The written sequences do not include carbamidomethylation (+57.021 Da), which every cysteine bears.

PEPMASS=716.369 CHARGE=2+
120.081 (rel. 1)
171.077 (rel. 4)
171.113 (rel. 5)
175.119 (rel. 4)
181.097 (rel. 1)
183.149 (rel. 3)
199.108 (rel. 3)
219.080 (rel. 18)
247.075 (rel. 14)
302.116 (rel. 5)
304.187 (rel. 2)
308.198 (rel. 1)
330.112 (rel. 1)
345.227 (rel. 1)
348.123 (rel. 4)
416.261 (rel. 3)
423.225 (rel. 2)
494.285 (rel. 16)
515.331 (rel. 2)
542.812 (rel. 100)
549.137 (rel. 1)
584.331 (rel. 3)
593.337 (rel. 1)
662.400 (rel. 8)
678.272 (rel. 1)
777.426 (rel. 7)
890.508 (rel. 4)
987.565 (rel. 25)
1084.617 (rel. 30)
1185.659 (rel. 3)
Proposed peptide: DMTPPLDFVGALR - confident, 99%
Elemental formula: C64H102N16O19S | Theoretical neutral mass: 1430.7228 Da | Intensity explained: 94% | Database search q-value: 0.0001 | Taxon: Synechocystis sp. | Precursor neutral mass: 1430.723 Da
Explained peaks: 175.12 -> y1; 416.26 -> y4; 515.33 -> y5; 662.40 -> y6; 777.43 -> y7; 890.51 -> y8; 987.57 -> y9; 494.29 -> y9 2+; 1084.62 -> y10; 542.81 -> y10 2+; 1185.66 -> y11; 593.34 -> y11 2+; 247.08 -> b2; 348.12 -> b3; 584.33 -> y11-H2O 2+; 330.11 -> b3-H2O; 219.08 -> a2; 171.11 -> int. TP-CO; 181.10 -> int. TP-H2O; 199.11 -> int. TP; 308.20 -> int. PPL; 423.23 -> int. PPLD; 120.08 -> immonium F

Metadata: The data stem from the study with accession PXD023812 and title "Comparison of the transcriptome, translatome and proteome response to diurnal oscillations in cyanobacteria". Material from Synechocystis sp. PCC 6803 substr. GT-I was analysed. Conditions of this sample: strain: PCC 6803 substrain GT-I; material: cells; medium: BG-11; setting: turbidostat photobioreactor, artificial day-night light regime, 7% CO2. The digest was prepared with trypsin. Precursors were fragmented using HCD; instrument: Q Exactive HF.